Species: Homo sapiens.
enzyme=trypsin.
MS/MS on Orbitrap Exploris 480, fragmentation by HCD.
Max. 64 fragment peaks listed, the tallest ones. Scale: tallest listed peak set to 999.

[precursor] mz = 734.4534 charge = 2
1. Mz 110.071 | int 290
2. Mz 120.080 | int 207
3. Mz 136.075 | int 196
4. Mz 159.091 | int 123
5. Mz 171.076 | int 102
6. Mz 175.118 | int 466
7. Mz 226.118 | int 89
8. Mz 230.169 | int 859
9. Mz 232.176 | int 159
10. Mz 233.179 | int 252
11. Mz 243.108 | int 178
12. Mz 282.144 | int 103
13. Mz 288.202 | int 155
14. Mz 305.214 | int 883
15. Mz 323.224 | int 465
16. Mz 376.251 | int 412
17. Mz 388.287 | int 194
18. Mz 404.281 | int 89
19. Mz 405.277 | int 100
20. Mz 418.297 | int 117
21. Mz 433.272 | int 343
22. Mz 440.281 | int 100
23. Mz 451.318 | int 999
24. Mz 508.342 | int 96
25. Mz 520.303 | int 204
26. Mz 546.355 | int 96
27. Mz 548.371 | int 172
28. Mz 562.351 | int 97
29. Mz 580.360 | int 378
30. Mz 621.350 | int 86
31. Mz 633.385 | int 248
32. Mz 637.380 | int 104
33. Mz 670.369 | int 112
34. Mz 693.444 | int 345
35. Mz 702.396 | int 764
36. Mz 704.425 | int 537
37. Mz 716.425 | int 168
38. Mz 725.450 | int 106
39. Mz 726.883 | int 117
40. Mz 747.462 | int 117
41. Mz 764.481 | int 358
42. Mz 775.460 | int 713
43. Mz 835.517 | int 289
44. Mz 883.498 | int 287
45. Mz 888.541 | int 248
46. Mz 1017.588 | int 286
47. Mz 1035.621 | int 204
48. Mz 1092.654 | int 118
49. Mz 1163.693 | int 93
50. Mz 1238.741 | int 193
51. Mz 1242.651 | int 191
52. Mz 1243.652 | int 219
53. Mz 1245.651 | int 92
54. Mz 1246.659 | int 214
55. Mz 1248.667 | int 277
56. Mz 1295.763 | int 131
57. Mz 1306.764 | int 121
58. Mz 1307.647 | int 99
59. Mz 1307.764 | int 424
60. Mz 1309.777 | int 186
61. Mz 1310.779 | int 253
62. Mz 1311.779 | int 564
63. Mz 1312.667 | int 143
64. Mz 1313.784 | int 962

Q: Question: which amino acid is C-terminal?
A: Lysine (K)

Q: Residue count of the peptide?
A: The peptide has 9 residues.

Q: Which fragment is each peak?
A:
m/z 451.318: y1
m/z 305.214: cleaved tag
m/z 775.460: b6
m/z 704.425: b5
m/z 376.251: b1
m/z 580.360: y2
m/z 764.481: y4
m/z 693.444: y3
m/z 433.272: b2
m/z 835.517: y5
m/z 1017.588: b8
m/z 888.541: b7
m/z 633.385: b4
m/z 520.303: b3
m/z 1092.654: y8
m/z 747.462: a6
m/z 725.450: precursor-H2O++
m/z 405.277: a2
m/z 562.351: y2-H2O

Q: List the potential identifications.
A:
  (+304.21)-AGSLAALEK(+304.21)	secure

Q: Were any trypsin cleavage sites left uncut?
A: It has none.

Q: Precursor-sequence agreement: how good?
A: Against the calculated m/z of 734.4550, the error is -2.1 ppm.

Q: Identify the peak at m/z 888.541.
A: You are looking at b7 at m/z 888.541, which corresponds to the first 7 residues (AGSLAAL), charge 1+.